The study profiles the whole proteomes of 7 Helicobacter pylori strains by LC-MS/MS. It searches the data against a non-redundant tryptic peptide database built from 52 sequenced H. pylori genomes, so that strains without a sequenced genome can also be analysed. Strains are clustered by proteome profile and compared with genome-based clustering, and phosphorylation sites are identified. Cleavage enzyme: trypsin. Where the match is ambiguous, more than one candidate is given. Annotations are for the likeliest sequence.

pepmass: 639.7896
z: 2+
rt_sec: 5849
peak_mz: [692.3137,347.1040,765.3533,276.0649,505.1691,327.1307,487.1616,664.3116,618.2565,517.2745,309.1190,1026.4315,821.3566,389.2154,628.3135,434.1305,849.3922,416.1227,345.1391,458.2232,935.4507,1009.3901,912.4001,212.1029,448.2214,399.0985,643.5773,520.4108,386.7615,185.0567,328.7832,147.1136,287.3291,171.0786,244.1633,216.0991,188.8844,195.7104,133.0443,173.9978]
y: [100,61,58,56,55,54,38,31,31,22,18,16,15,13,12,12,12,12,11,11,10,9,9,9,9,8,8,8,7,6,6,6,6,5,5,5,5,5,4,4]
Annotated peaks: y(1) at 147.1136, b(3)-H2O at 327.1307, b(3) at 345.1391, y(4) at 448.2214, b(4) at 458.2232, y(6)-CH4SO at 628.3135, y(6) at 692.3137, y(7) at 821.3566
Putative peptide: ESQLEPM(ox)PM(ox)GK (0.99)
Elemental formula: C52H87N13O20S2 | Precursor error: +1.2 ppm | Share of listed intensity explained: 28% | Cleavages seen: 5 of 10 | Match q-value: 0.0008 | Observed mass: 1277.565 Da | Residues the ladder does not order: E1-Q3, P6-M7, P8-G10
Probably mixed in: C(cam)DASAISSTNM(ox)TM(ox)QNQK/3 at m/z 640.27, with b(2) at 276.0649, b(3) at 347.1040, y(3) at 389.2154, b(5) at 505.1691, y(4) at 517.2745, b(6) at 618.2565, y(5) at 664.3116, y(6) at 765.3533, y(8) at 1026.4315